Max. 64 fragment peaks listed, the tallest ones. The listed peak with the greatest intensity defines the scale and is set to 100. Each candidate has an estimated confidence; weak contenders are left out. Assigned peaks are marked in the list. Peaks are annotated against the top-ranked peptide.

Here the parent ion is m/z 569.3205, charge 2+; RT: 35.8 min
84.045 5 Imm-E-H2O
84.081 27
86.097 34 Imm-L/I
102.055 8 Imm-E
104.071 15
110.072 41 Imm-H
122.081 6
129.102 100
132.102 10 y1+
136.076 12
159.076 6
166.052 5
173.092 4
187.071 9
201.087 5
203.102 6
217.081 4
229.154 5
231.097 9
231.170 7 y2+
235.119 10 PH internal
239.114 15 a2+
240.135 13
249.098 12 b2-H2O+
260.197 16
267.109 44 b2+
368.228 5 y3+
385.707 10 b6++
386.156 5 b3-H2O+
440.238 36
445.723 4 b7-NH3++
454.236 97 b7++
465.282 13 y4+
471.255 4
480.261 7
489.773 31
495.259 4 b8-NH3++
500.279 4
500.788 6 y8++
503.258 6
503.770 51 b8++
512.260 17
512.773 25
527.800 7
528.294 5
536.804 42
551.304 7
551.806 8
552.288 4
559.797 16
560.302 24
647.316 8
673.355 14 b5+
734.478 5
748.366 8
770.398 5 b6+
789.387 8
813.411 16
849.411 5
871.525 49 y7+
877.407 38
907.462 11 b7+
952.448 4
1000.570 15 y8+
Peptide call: HEHRLPHVL, very high, 99%
Molecular formula: C51H80N18O12
Mass error: +5.4 ppm
Intensity explained: 45%
Bonds covered: 6 of 8
Protein match: Cleavage and polyadenylation specificity factor subunit 5 (NUDT21, O43809)
Protein's organism: Homo sapiens
Likely interfering peptide: TERIM[Oxidation]TEKL, charge 2, m/z 568.80; its peaks: b2+ (231.097), y2+ (260.197), b4+ (500.279), b5+ (647.316), b6+ (748.366), b7+ (877.407)

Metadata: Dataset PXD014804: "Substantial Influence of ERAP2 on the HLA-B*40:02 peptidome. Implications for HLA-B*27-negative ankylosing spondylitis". The specimen is from Homo sapiens. Sample details: strain: HMy2.C1R transfected with HLA-B*40:02; material: B lymphoblastoid cells; extract: HLA class I-bound peptides (W6/32 immunoaffinity, acid elution). Was there a digestion step? No, the peptides were measured without protease treatment. The spectra come from Q Exactive, and fragmentation was by HCD.